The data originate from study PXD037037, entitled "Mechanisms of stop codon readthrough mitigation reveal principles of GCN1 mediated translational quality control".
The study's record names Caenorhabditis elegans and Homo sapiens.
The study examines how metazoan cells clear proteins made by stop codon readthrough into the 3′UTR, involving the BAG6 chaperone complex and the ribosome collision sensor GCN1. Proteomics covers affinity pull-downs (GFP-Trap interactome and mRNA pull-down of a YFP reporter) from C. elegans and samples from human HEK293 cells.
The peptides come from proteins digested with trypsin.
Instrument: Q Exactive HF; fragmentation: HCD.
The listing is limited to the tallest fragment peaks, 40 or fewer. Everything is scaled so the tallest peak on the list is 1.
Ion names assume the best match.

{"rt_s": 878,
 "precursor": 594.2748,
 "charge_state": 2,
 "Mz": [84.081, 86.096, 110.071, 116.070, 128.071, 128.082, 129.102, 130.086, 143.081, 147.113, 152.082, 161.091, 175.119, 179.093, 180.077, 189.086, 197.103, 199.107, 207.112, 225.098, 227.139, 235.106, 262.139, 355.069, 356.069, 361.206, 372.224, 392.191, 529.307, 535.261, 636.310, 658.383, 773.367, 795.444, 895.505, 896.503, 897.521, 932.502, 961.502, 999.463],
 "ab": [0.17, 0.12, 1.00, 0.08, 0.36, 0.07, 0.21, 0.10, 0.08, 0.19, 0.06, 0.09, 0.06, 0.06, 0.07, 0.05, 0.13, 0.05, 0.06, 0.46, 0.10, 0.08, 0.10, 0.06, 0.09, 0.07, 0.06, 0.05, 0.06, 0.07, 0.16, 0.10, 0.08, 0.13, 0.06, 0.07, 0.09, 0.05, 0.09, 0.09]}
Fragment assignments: 110.071: imm. H; 161.091: a2; 175.119: y1; 189.086: b2; 535.261: y4; 636.310: y5; 773.367: y6; 999.463: y8
Rank 1: STPEHTWSSR
Estimated probability: 99%
Modified residues: none | Precursor mass error: -1.4 ppm | Cleavages seen: 5 of 9 | Protein: Chromodomain-helicase-DNA-binding protein 1 (CHD1, O14646) | Residues: 1699-1708 | Measured neutral mass: 1186.535 Da | Stretches of unproven order: S1-T2, P3-E4, W7-S9